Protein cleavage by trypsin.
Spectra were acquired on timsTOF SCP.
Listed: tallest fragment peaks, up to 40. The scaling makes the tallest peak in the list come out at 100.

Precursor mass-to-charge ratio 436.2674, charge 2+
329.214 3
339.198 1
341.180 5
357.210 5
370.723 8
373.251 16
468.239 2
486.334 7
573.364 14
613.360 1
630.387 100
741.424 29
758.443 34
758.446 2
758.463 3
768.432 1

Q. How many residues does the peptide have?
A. Residue count: 8.

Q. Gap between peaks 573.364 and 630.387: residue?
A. Gap: 57.023 | Match: glycine (G) | Residue mass: 57.021

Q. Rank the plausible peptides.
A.
* IQGSIVVR | 0.99

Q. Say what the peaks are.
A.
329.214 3 unassigned
339.198 1 unassigned
341.180 5 unassigned
357.210 5 internal-GSIV
370.723 8 y7-H2O++
373.251 16 y3
468.239 2 unassigned
486.334 7 y4
573.364 14 y5
613.360 1 y6-NH3
630.387 100 y6
741.424 29 y7-NH3
758.443 34 unassigned
758.446 2 y7
758.463 3 unassigned
768.432 1 unassigned